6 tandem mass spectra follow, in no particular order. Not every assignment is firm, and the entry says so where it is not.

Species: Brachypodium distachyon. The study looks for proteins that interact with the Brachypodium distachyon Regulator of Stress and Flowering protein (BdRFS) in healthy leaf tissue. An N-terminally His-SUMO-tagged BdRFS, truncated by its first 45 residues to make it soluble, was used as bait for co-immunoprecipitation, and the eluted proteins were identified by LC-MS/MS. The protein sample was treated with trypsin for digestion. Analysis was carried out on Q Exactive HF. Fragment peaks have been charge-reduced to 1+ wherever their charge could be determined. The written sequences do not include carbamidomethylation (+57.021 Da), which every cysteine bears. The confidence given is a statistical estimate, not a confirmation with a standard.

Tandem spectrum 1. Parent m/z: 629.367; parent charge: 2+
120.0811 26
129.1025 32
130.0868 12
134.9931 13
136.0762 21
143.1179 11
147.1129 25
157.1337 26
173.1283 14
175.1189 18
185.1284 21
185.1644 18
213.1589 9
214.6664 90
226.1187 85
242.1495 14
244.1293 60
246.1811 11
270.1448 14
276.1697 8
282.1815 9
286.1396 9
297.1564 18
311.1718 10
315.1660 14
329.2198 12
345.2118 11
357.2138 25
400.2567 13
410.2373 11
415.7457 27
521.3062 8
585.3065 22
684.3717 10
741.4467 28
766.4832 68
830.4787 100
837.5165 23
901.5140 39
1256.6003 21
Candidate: GSVLAPM[Oxidation]AGLVVK
ID confidence: fairly high
Molecular formula: C56H100N14O16S | Source protein: Methylcrotonoyl-CoA carboxylase subunit alpha, mitochondrial (LOC100828042, I1IGN6) | Species: Brachypodium distachyon
Assigned peaks: 830.4787 = y8 | 226.1187 = b3-H2O | 766.4832 = y8-CH4SO | 244.1293 = b3 | 901.5140 = y9 | 129.1025 = y1-H2O | 415.7457 = y8++ | 147.1129 = y1 | 357.2138 = b4 | 837.5165 = y9-CH4SO | 585.3065 = internal PM[Oxidation]AGLV | 242.1495 = internal AGL | 130.0868 = y1-NH3 | 329.2198 = a4 | 410.2373 = b5-H2O | 246.1811 = y2 | 282.1815 = internal LAP

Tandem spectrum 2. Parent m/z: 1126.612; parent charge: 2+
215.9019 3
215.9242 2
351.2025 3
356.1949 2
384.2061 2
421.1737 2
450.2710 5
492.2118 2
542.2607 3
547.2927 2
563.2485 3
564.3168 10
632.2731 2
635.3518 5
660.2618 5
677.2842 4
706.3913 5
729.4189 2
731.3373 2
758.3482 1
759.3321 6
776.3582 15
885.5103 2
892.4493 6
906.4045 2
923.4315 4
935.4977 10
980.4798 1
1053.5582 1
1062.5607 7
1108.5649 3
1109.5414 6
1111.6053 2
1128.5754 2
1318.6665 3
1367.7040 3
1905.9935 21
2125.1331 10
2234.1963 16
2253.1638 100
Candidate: FVHVSSAGVTRPERPGLDLSK
ID confidence: fairly high
Molecular formula: C99H162N30O30 | Source protein: NAD(P)-binding domain-containing protein (LOC100826457, I1HZ33) | Species: Brachypodium distachyon
Assigned peaks: 1905.9935 = b18 | 1367.7040 = b13 | 384.2061 = b3 | 885.5103 = y8 | 729.4189 = y7 | 1111.6053 = y10 | 1053.5582 = b20++

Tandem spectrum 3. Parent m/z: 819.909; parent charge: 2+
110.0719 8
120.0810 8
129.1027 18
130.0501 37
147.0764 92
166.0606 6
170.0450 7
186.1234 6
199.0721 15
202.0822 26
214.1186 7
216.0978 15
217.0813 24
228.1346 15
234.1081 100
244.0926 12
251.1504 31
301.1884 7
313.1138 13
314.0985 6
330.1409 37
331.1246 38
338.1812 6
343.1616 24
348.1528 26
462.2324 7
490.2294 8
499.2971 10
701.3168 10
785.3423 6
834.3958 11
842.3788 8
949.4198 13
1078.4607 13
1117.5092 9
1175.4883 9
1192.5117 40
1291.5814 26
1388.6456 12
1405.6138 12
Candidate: LHSALFQGPEEEGPK
ID confidence: fairly high
Molecular formula: C73H111N19O24 | Source protein: PITH domain-containing protein (LOC100836989, I1GM88) | Species: Brachypodium distachyon
Assigned peaks: 251.1504 = b2 | 129.1027 = y1-H2O | 1388.6456 = y13 | 1117.5092 = y10 | 842.3788 = y8 | 120.0810 = imm. F | 110.0719 = imm. H | 301.1884 = y3 | 338.1812 = b3

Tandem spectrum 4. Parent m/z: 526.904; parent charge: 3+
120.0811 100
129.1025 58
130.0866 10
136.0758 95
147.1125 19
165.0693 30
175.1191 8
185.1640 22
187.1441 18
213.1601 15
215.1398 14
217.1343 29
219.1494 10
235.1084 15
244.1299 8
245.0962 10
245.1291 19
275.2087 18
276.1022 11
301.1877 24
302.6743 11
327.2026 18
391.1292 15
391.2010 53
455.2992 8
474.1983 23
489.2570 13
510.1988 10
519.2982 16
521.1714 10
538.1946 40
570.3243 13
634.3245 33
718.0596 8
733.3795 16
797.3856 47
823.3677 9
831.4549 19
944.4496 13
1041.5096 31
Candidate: M[Oxidation]QDFPFYDKPM[Oxidation]K
ID confidence: high
Molecular formula: C72H103N15O21S2 | Source protein: RRM domain-containing protein (LOC100841222, I1HLM8) | Species: Brachypodium distachyon
Assigned peaks: 120.0811 = imm. F | 136.0758 = imm. Y | 129.1025 = y1-H2O | 391.2010 = y3 | 797.3856 = y6 | 538.1946 = b4 | 634.3245 = y5 | 1041.5096 = y8 | 217.1343 = internal FP-CO | 474.1983 = b4-CH4SO | 147.1125 = y1 | 245.1291 = internal FP | 327.2026 = y3-CH4SO | 519.2982 = y4 | 391.1292 = b3 | 944.4496 = y7 | 570.3243 = y5-CH4SO | 276.1022 = b2 | 510.1988 = a4 | 521.1714 = b4-NH3 | 130.0866 = y1-NH3 | 245.0962 = internal PM[Oxidation] | 244.1299 = internal DK | 455.2992 = y4-CH4SO

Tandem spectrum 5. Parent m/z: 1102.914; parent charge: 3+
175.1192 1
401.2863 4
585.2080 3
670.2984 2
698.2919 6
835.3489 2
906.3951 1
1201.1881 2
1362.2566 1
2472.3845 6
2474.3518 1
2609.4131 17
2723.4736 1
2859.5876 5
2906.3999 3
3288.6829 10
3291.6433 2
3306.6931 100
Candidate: MSGGDHIHAGTVVGKLEGEREITLGFVDLLR
ID confidence: low
Assigned peaks: 2609.4131 = y24 | 2472.3845 = y23 | 698.2919 = b7 | 2859.5876 = y26 | 401.2863 = y3 | 585.2080 = b6 | 835.3489 = b8 | 1201.1881 = y22++ | 670.2984 = a7 | 175.1192 = y1 | 906.3951 = b9

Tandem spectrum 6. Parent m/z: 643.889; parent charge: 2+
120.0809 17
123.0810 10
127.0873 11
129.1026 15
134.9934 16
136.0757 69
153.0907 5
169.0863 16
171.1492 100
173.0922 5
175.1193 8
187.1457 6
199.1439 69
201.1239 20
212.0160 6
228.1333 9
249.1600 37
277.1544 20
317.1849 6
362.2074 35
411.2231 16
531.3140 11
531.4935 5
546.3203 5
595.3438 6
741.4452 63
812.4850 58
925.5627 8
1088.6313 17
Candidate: VVYIAPIEALAK
ID confidence: fairly high
Molecular formula: C62H103N13O16 | Source protein: RNA helicase (LOC100827281, I1HW70) | Species: Brachypodium distachyon
Assigned peaks: 171.1492 = a2 | 199.1439 = b2 | 136.0757 = imm. Y | 741.4452 = y7 | 812.4850 = y8 | 249.1600 = internal YI-CO | 362.2074 = b3 | 277.1544 = internal YI | 201.1239 = y2-NH3 | 1088.6313 = y10 | 411.2231 = internal APIE | 129.1026 = y1-H2O | 531.3140 = y5 | 925.5627 = y9 | 595.3438 = internal PIEALA | 546.3203 = b5